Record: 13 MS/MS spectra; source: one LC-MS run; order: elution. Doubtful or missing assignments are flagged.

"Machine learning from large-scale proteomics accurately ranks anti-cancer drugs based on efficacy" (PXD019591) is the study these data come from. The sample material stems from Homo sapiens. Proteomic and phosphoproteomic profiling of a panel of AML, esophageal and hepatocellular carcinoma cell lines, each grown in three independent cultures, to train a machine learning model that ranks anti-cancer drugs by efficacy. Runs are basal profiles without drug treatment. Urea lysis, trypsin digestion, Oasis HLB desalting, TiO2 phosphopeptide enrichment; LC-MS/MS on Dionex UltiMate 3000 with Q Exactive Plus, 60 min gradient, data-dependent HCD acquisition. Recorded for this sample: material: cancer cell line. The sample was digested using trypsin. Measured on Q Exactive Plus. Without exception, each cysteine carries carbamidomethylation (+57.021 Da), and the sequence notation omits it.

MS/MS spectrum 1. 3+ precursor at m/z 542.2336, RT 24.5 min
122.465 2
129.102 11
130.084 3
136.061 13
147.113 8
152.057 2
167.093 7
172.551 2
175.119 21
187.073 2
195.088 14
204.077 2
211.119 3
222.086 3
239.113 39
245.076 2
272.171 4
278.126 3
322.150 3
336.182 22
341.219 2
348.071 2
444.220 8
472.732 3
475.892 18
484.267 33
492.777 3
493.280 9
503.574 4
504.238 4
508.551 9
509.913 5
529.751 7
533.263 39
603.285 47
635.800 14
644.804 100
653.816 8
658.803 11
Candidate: THT(+79.97)FNSGEARPGDR
Confidence: 0.99
Chemical formula: C63H98N23O26P
Intensity explained: 54%
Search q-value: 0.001
From protein: Semaphorin-6B (SEMA6B, Q9H3T3)
Residues: 846-859
Fragment ions:
122.465 2 ?
129.102 11 ?
130.084 3 ?
136.061 13 ?
147.113 8 ?
152.057 2 ?
167.093 7 ?
172.551 2 ?
175.119 21 y1
187.073 2 int. GE
195.088 14 ?
204.077 2 ?
211.119 3 a2
222.086 3 ?
239.113 39 b2
245.076 2 ?
272.171 4 ?
278.126 3 ?
322.150 3 b3-H3PO4
336.182 22 y6^2
341.219 2 ?
348.071 2 ?
444.220 8 y4
472.732 3 y9^2
475.892 18 ?
484.267 33 ?
492.777 3 ?
493.280 9 ?
503.574 4 ?
504.238 4 ?
508.551 9 y13^3
509.913 5 ?
529.751 7 y10^2
533.263 39 ?
603.285 47 y11^2
635.800 14 ?
644.804 100 y12-H3PO4^2
653.816 8 ?
658.803 11 ?

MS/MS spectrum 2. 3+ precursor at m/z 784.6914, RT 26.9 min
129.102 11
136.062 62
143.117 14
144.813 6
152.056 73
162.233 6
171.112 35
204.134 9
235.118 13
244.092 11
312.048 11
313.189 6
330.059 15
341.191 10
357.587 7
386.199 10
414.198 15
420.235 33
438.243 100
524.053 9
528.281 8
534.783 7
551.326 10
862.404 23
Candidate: VAENVADKNEEPS(+79.97)SNHIPHGK
Confidence: 0.55
Competing matches: VAENVADKNEEPSS(+79.97)NHIPHGK (confidence 0.35)
The doubt is over which residue is modified.
From protein: Protein GOLM2 (GOLM2, Q6P4E1)
Residues: 220-240
Fragment ions for the leading candidate:
129.102 11 y1-H2O
136.062 62 ?
143.117 14 a2
144.813 6 ?
152.056 73 ?
162.233 6 ?
171.112 35 b2
204.134 9 y2
235.118 13 ?
244.092 11 ?
312.048 11 ?
313.189 6 ?
330.059 15 ?
341.191 10 y3
357.587 7 ?
386.199 10 a4
414.198 15 b4
420.235 33 y4-H2O
438.243 100 y4
524.053 9 ?
528.281 8 ?
534.783 7 ?
551.326 10 y5
862.404 23 ?

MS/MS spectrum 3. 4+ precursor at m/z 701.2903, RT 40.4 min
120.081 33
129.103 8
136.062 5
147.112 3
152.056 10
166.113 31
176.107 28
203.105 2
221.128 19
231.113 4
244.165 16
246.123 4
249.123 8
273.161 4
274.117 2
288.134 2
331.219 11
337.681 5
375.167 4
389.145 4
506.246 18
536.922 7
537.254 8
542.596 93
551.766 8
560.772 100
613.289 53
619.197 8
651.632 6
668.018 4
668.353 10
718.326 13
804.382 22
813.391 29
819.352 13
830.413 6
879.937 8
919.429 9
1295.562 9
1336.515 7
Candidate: FTGS(+79.97)FDDDPDPHRDPYGEEVDRR
Confidence: 0.80
Competing matches: FT(+79.97)GSFDDDPDPHRDPYGEEVDRR (confidence 0.05)
The doubt is over which residue is modified.
From protein: Protein transport protein Sec16A (SEC16A, O15027)
Residues: 1324-1346
Fragment ions for the leading candidate:
120.081 33 imm. F
129.103 8 ?
136.062 5 ?
147.112 3 ?
152.056 10 ?
166.113 31 y2^2
176.107 28 ?
203.105 2 ?
221.128 19 a2
231.113 4 b2-H2O
244.165 16 ?
246.123 4 ?
249.123 8 b2
273.161 4 y4^2
274.117 2 ?
288.134 2 b3-H2O
331.219 11 y2
337.681 5 y5^2
375.167 4 b4-H3PO4
389.145 4 ?
506.246 18 int. DPHR
536.922 7 ?
537.254 8 ?
542.596 93 y13^3
551.766 8 y9-H2O^2
560.772 100 y9^2
613.289 53 y15^3
619.197 8 ?
651.632 6 y16^3
668.018 4 ?
668.353 10 ?
718.326 13 int. PDPHRD
804.382 22 y13-H2O^2
813.391 29 y13^2
819.352 13 ?
830.413 6 ?
879.937 8 ?
919.429 9 y15^2
1295.562 9 ?
1336.515 7 ?

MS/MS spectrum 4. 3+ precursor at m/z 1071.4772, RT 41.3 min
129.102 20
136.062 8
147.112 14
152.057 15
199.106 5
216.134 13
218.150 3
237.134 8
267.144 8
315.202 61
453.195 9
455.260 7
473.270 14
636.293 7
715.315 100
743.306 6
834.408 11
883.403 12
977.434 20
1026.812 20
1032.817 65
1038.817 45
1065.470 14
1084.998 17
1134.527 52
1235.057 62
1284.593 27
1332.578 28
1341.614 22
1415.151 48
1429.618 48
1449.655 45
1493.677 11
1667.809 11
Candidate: KSS(+79.97)FNVSDVARPEAAGSPPEEGGCTEGTPAK
Confidence: 0.60
Competing matches: KS(+79.97)SFNVSDVARPEAAGSPPEEGGCTEGTPAK (confidence 0.20); KSSFNVS(+79.97)DVARPEAAGSPPEEGGCTEGTPAK (confidence 0.10)
The doubt is over which residue is modified.
From protein: Rho GTPase-activating protein 45 (ARHGAP45, Q92619)
Residues: 576-606
Fragment ions for the leading candidate:
129.102 20 y1-H2O
136.062 8 ?
147.112 14 y1
152.057 15 ?
199.106 5 b2-NH3
216.134 13 b2
218.150 3 y2
237.134 8 ?
267.144 8 ?
315.202 61 y3
453.195 9 int. PPEE
455.260 7 y5-H2O
473.270 14 y5
636.293 7 b11^2
715.315 100 y14^2
743.306 6 b6
834.408 11 ?
883.403 12 b17-H2O^2
977.434 20 y10
1026.812 20 ?
1032.817 65 ?
1038.817 45 precursor-H3PO4^3
1065.470 14 precursor-H2O^3
1084.998 17 y22^2
1134.527 52 y23^2
1235.057 62 ?
1284.593 27 ?
1332.578 28 y13
1341.614 22 ?
1415.151 48 ?
1429.618 48 y14
1449.655 45 ?
1493.677 11 y30-H3PO4^2
1667.809 11 ?

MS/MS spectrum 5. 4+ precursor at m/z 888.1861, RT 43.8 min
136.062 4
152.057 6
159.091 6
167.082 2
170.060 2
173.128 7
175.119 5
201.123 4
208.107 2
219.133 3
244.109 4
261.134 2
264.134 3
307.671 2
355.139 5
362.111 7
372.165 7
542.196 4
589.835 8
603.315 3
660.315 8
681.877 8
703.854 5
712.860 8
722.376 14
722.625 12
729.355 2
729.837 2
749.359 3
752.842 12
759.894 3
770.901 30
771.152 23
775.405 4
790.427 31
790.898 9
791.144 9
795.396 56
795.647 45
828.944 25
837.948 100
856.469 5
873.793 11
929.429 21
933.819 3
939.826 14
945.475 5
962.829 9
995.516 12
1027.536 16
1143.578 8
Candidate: WGQPPS(+79.97)PTPVPRPPDADPNTPSPKPLEGRPER
Confidence: 0.55
Competing matches: WGQPPSPT(+79.97)PVPRPPDADPNTPSPKPLEGRPER (confidence 0.30)
The doubt is over which residue is modified.
From protein: Chromodomain-helicase-DNA-binding protein 4 (CHD4, Q14839)
Residues: 510-541
Fragment ions for the leading candidate:
136.062 4 ?
152.057 6 ?
159.091 6 imm. W
167.082 2 ?
170.060 2 ?
173.128 7 ?
175.119 5 y1
201.123 4 ?
208.107 2 ?
219.133 3 ?
244.109 4 b2
261.134 2 ?
264.134 3 ?
307.671 2 y5^2
355.139 5 b3-NH3
362.111 7 int. PPS(+79.97)
372.165 7 b3
542.196 4 ?
589.835 8 y10^2
603.315 3 ?
660.315 8 ?
681.877 8 y12^2
703.854 5 ?
712.860 8 ?
722.376 14 ?
722.625 12 ?
729.355 2 ?
729.837 2 ?
749.359 3 ?
752.842 12 ?
759.894 3 ?
770.901 30 ?
771.152 23 ?
775.405 4 ?
790.427 31 ?
790.898 9 ?
791.144 9 ?
795.396 56 y29^4
795.647 45 y29^4+i
828.944 25 y15-H2O^2
837.948 100 y15^2
856.469 5 y7
873.793 11 y24^3
929.429 21 ?
933.819 3 ?
939.826 14 y26^3
945.475 5 ?
962.829 9 ?
995.516 12 ?
1027.536 16 ?
1143.578 8 ?

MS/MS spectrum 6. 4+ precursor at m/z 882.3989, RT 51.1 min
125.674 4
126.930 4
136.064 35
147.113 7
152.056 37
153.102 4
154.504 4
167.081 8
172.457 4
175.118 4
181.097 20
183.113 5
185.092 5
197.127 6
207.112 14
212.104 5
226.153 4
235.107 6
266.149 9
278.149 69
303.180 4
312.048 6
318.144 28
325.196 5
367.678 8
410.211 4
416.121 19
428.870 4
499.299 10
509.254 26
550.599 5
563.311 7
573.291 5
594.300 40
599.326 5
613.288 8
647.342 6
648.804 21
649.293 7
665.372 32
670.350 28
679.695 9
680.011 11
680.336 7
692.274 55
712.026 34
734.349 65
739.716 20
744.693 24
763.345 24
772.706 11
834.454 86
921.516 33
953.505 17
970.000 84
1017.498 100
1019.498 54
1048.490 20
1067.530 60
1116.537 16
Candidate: RVS(+79.97)GPDPKPGSNCS(+79.97)PAQSVLSEVPSVPTNGM(+15.99)AK
Confidence: 0.30
Competing matches: RVS(+79.97)GPDPKPGSNCSPAQSVLS(+79.97)EVPSVPTNGM(+15.99)AK (confidence 0.10); RVS(+79.97)GPDPKPGS(+79.97)NCSPAQSVLSEVPSVPTNGM(+15.99)AK (confidence 0.10); RVS(+79.97)GPDPKPGSNCSPAQS(+79.97)VLSEVPSVPTNGM(+15.99)AK (confidence 0.05)
The doubt is over which residue is modified.
Fragment ions for the leading candidate:
125.674 4 ?
126.930 4 ?
136.064 35 ?
147.113 7 y1
152.056 37 ?
153.102 4 ?
154.504 4 ?
167.081 8 ?
172.457 4 ?
175.118 4 ?
181.097 20 ?
183.113 5 ?
185.092 5 ?
197.127 6 ?
207.112 14 ?
212.104 5 ?
226.153 4 ?
235.107 6 ?
266.149 9 ?
278.149 69 ?
303.180 4 ?
312.048 6 ?
318.144 28 ?
325.196 5 b3-H3PO4
367.678 8 y7^2
410.211 4 ?
416.121 19 ?
428.870 4 ?
499.299 10 ?
509.254 26 y10^2
550.599 5 ?
563.311 7 ?
573.291 5 ?
594.300 40 b6-H3PO4
599.326 5 ?
613.288 8 ?
647.342 6 ?
648.804 21 ?
649.293 7 ?
665.372 32 ?
670.350 28 y7-CH4SO
679.695 9 ?
680.011 11 ?
680.336 7 ?
692.274 55 b6
712.026 34 ?
734.349 65 y7
739.716 20 ?
744.693 24 ?
763.345 24 ?
772.706 11 ?
834.454 86 ?
921.516 33 ?
953.505 17 y10-CH4SO
970.000 84 ?
1017.498 100 y10
1019.498 54 ?
1048.490 20 ?
1067.530 60 ?
1116.537 16 ?

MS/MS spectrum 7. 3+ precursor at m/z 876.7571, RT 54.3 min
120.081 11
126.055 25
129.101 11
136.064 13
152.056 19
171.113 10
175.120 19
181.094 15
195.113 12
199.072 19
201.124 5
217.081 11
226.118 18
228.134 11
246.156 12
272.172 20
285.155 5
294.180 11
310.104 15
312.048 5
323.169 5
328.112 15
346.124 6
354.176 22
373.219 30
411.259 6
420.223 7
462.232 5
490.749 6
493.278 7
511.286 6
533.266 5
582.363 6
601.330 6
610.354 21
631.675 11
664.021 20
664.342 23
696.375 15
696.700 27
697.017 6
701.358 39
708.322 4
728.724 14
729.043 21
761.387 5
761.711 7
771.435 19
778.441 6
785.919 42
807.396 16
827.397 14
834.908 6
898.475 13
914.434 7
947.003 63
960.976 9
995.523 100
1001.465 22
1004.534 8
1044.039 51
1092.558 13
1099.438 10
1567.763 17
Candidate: GAAPTLVPQQPEQVLSSGS(+79.97)PAASEAR
Confidence: 0.85
Chemical formula: C108H179N32O42P
Intensity explained: 19%
From protein: Pro-interleukin-16 (IL16, Q14005)
Residues: 890-915
Fragment ions:
120.081 11 ?
126.055 25 ?
129.101 11 ?
136.064 13 ?
152.056 19 ?
171.113 10 ?
175.120 19 y1
181.094 15 ?
195.113 12 ?
199.072 19 ?
201.124 5 ?
217.081 11 ?
226.118 18 ?
228.134 11 ?
246.156 12 y2
272.172 20 ?
285.155 5 ?
294.180 11 ?
310.104 15 ?
312.048 5 ?
323.169 5 ?
328.112 15 ?
346.124 6 ?
354.176 22 ?
373.219 30 ?
411.259 6 ?
420.223 7 ?
462.232 5 y4
490.749 6 ?
493.278 7 b6-H2O
511.286 6 b6
533.266 5 y5
582.363 6 a7
601.330 6 ?
610.354 21 b7
631.675 11 ?
664.021 20 ?
664.342 23 ?
696.375 15 ?
696.700 27 ?
697.017 6 ?
701.358 39 y7
708.322 4 ?
728.724 14 ?
729.043 21 ?
761.387 5 ?
761.711 7 ?
771.435 19 ?
778.441 6 ?
785.919 42 ?
807.396 16 ?
827.397 14 y9-H3PO4
834.908 6 ?
898.475 13 ?
914.434 7 y10-H3PO4
947.003 63 ?
960.976 9 y19-H3PO4^2
995.523 100 ?
1001.465 22 y11-H3PO4
1004.534 8 ?
1044.039 51 ?
1092.558 13 ?
1099.438 10 y11
1567.763 17 y16-H3PO4

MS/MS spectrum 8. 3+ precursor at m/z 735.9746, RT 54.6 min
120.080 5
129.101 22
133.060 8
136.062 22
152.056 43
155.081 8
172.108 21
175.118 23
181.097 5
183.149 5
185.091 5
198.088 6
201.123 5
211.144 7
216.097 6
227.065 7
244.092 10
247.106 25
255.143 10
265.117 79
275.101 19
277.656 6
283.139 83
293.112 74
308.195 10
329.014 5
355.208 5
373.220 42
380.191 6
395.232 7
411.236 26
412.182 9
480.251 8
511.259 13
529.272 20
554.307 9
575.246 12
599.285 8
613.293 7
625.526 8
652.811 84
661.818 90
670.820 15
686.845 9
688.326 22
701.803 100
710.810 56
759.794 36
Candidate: EYIPGQPPLSQS(+79.97)SDSS(+79.97)PTR
Confidence: 0.45
Competing matches: EYIPGQPPLSQSS(+79.97)DSS(+79.97)PTR (confidence 0.15); EYIPGQPPLSQS(+79.97)SDS(+79.97)SPTR (confidence 0.10); EYIPGQPPLS(+79.97)QSSDSS(+79.97)PTR (confidence 0.10)
The doubt is over which residue is modified.
Fragment ions for the leading candidate:
120.080 5 ?
129.101 22 ?
133.060 8 ?
136.062 22 ?
152.056 43 ?
155.081 8 ?
172.108 21 ?
175.118 23 y1
181.097 5 ?
183.149 5 ?
185.091 5 ?
198.088 6 ?
201.123 5 ?
211.144 7 ?
216.097 6 ?
227.065 7 ?
244.092 10 ?
247.106 25 ?
255.143 10 ?
265.117 79 a2
275.101 19 b2-H2O
277.656 6 ?
283.139 83 int. PGQ
293.112 74 b2
308.195 10 int. PPL
329.014 5 ?
355.208 5 y3-H2O
373.220 42 y3
380.191 6 int. PGQP
395.232 7 ?
411.236 26 ?
412.182 9 ?
480.251 8 ?
511.259 13 ?
529.272 20 y5-H3PO4
554.307 9 ?
575.246 12 ?
599.285 8 ?
613.293 7 ?
625.526 8 ?
652.811 84 ?
661.818 90 ?
670.820 15 ?
686.845 9 ?
688.326 22 b6
701.803 100 ?
710.810 56 y13-H3PO4^2
759.794 36 y13^2

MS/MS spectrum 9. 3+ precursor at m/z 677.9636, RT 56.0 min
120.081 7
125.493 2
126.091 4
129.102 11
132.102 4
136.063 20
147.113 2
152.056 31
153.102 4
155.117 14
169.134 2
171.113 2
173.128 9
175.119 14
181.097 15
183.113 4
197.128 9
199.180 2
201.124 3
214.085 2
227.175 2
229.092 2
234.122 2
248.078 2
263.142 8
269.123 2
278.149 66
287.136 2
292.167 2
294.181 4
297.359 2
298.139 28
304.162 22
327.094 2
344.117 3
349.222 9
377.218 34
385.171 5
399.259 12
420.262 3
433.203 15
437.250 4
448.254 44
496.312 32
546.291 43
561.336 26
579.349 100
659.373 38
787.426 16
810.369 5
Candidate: S(+79.97)LDSLDKCDMQILEER
Confidence: 0.75
Competing matches: SLDS(+79.97)LDKCDMQILEER (confidence 0.25)
The doubt is over which residue is modified.
From protein: Protein furry homolog (FRY, Q5TBA9)
Residues: 2487-2502
Fragment ions for the leading candidate:
120.081 7 ?
125.493 2 ?
126.091 4 ?
129.102 11 ?
132.102 4 ?
136.063 20 ?
147.113 2 ?
152.056 31 ?
153.102 4 ?
155.117 14 ?
169.134 2 ?
171.113 2 ?
173.128 9 ?
175.119 14 y1
181.097 15 ?
183.113 4 b2-H3PO4
197.128 9 ?
199.180 2 ?
201.124 3 ?
214.085 2 ?
227.175 2 ?
229.092 2 ?
234.122 2 ?
248.078 2 ?
263.142 8 ?
269.123 2 ?
278.149 66 ?
287.136 2 y2-NH3
292.167 2 ?
294.181 4 ?
297.359 2 ?
298.139 28 b3-H3PO4
304.162 22 y2
327.094 2 ?
344.117 3 ?
349.222 9 ?
377.218 34 ?
385.171 5 b4-H3PO4
399.259 12 ?
420.262 3 ?
433.203 15 y3
437.250 4 ?
448.254 44 ?
496.312 32 ?
546.291 43 y4
561.336 26 ?
579.349 100 ?
659.373 38 y5
787.426 16 y6
810.369 5 y13-NH3^2

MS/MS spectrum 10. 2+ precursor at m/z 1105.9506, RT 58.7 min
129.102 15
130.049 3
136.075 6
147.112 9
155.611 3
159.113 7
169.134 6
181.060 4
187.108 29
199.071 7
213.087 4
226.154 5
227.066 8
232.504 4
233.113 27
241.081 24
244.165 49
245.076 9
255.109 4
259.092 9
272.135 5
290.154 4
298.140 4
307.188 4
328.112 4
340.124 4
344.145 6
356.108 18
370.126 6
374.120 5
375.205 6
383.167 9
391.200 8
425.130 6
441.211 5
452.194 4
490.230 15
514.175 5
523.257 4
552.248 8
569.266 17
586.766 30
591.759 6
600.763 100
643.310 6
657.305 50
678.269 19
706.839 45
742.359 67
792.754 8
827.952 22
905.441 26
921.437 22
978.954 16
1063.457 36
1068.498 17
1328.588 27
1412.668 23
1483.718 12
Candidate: SVAS(+79.97)NQSEM(+15.99)EFSSLQDMPK
Confidence: 0.50
Competing matches: SVAS(+79.97)NQSEMEFSSLQDM(+15.99)PK (confidence 0.20); SVASNQS(+79.97)EM(+15.99)EFSSLQDMPK (confidence 0.15); S(+79.97)VASNQSEM(+15.99)EFSSLQDMPK (confidence 0.05)
The doubt is over which residue is modified.
From protein: Cell cycle and apoptosis regulator protein 2 (CCAR2, Q8N163)
Residues: 675-693
Fragment ions for the leading candidate:
129.102 15 y1-H2O
130.049 3 ?
136.075 6 ?
147.112 9 y1
155.611 3 ?
159.113 7 a2
169.134 6 ?
181.060 4 ?
187.108 29 b2
199.071 7 ?
213.087 4 ?
226.154 5 y2-H2O
227.066 8 ?
232.504 4 ?
233.113 27 ?
241.081 24 ?
244.165 49 y2
245.076 9 ?
255.109 4 ?
259.092 9 ?
272.135 5 ?
290.154 4 ?
298.140 4 ?
307.188 4 ?
328.112 4 ?
340.124 4 ?
344.145 6 ?
356.108 18 ?
370.126 6 ?
374.120 5 ?
375.205 6 y3
383.167 9 ?
391.200 8 ?
425.130 6 ?
441.211 5 b5-H3PO4
452.194 4 ?
490.230 15 y4
514.175 5 ?
523.257 4 ?
552.248 8 ?
569.266 17 b6-H3PO4
586.766 30 ?
591.759 6 ?
600.763 100 ?
643.310 6 ?
657.305 50 ?
678.269 19 ?
706.839 45 ?
742.359 67 ?
792.754 8 ?
827.952 22 ?
905.441 26 y8
921.437 22 ?
978.954 16 ?
1063.457 36 ?
1068.498 17 ?
1328.588 27 y11
1412.668 23 ?
1483.718 12 ?

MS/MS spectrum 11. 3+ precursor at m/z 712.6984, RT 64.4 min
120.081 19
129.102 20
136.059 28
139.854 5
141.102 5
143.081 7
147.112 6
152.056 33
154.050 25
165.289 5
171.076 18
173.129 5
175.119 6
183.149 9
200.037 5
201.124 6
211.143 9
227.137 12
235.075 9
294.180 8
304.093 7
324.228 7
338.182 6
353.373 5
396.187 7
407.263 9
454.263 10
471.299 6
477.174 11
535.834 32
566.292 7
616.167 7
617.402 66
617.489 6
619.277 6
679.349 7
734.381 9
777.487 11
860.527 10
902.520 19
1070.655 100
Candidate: SM(+15.99)S(+79.97)VDLSHIPLKDPLLFK
Confidence: 0.85
Competing matches: SM(+15.99)SVDLS(+79.97)HIPLKDPLLFK (confidence 0.10)
The doubt is over which residue is modified.
Chemical formula: C94H155N22O30PS
Intensity explained: 68%
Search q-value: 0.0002
From protein: Bridge-like lipid transfer protein family member 3B (BLTP3B, A0JNW5)
Residues: 933-950
Fragment ions for the leading candidate:
120.081 19 imm. F
129.102 20 y1-H2O
136.059 28 ?
139.854 5 ?
141.102 5 ?
143.081 7 ?
147.112 6 y1
152.056 33 ?
154.050 25 ?
165.289 5 ?
171.076 18 b2-CH4SO
173.129 5 int. LS-CO
175.119 6 ?
183.149 9 int. IP-CO
200.037 5 ?
201.124 6 int. LS
211.143 9 int. IP
227.137 12 ?
235.075 9 b2
294.180 8 y2
304.093 7 b3-H3PO4
324.228 7 int. IPL
338.182 6 int. LSH
353.373 5 ?
396.187 7 ?
407.263 9 y3
454.263 10 int. PLKD
471.299 6 int. PLLF
477.174 11 b8^2
535.834 32 y9^2
566.292 7 ?
616.167 7 b5
617.402 66 y5
617.489 6 ?
619.277 6 ?
679.349 7 ?
734.381 9 ?
777.487 11 ?
860.527 10 y7
902.520 19 y16-H3PO4^2
1070.655 100 y9

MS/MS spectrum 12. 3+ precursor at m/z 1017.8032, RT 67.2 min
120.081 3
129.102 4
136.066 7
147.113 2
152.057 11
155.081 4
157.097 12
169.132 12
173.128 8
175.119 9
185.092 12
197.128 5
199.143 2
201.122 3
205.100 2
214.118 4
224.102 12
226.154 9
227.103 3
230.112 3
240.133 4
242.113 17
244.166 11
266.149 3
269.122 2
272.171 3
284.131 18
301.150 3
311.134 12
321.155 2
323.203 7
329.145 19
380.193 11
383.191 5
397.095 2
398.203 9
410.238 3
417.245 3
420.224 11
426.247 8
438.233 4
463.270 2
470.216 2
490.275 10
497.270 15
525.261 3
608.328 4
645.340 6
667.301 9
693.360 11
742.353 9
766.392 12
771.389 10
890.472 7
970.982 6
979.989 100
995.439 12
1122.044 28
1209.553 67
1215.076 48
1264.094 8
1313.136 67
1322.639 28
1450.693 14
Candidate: SPGSPVGEGTGS(+79.97)PPKWQIGEQEFEALMR
Confidence: 0.70
Competing matches: SPGSPVGEGT(+79.97)GSPPKWQIGEQEFEALMR (confidence 0.20)
The doubt is over which residue is modified.
From protein: Alpha-adducin (ADD1, P35611)
Residues: 355-382
Fragment ions for the leading candidate:
120.081 3 imm. F
129.102 4 ?
136.066 7 ?
147.113 2 ?
152.057 11 ?
155.081 4 int. PG
157.097 12 a2
169.132 12 int. PV-CO
173.128 8 ?
175.119 9 y1
185.092 12 b2
197.128 5 int. PV
199.143 2 ?
201.122 3 ?
205.100 2 ?
214.118 4 a3
224.102 12 b3-H2O
226.154 9 int. PK
227.103 3 ?
230.112 3 ?
240.133 4 ?
242.113 17 b3
244.166 11 ?
266.149 3 ?
269.122 2 ?
272.171 3 ?
284.131 18 ?
301.150 3 a4
311.134 12 b4-H2O
321.155 2 ?
323.203 7 ?
329.145 19 b4
380.193 11 ?
383.191 5 int. PVGE
397.095 2 ?
398.203 9 ?
410.238 3 ?
417.245 3 ?
420.224 11 ?
426.247 8 ?
438.233 4 int. PGSPV
463.270 2 ?
470.216 2 ?
490.275 10 y4
497.270 15 a6
525.261 3 b6
608.328 4 ?
645.340 6 ?
667.301 9 ?
693.360 11 ?
742.353 9 ?
766.392 12 y6
771.389 10 ?
890.472 7 ?
970.982 6 y16-H2O^2
979.989 100 y16^2
995.439 12 b12-H3PO4
1122.044 28 y20-H3PO4^2
1209.553 67 y10
1215.076 48 y22-H3PO4^2
1264.094 8 ?
1313.136 67 y24-H3PO4^2
1322.639 28 y11
1450.693 14 y12

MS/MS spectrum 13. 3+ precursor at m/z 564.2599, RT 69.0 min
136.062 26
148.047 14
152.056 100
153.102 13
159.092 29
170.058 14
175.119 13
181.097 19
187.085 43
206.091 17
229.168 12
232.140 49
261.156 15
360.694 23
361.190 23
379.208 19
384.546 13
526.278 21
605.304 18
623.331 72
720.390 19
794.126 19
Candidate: S(+79.97)RMRTCVPPQHGGK
Confidence: 0.70
Competing matches: SRMRT(+79.97)CVPPQHGGK (confidence 0.20)
The doubt is over which residue is modified.
From protein: Adhesion G protein-coupled receptor B2 (ADGRB2, O60241)
Residues: 386-399
Fragment ions for the leading candidate:
136.062 26 ?
148.047 14 ?
152.056 100 ?
153.102 13 ?
159.092 29 ?
170.058 14 ?
175.119 13 ?
181.097 19 ?
187.085 43 ?
206.091 17 ?
229.168 12 ?
232.140 49 ?
261.156 15 y3
360.694 23 y7^2
361.190 23 ?
379.208 19 ?
384.546 13 ?
526.278 21 y5
605.304 18 ?
623.331 72 y6
720.390 19 y7
794.126 19 ?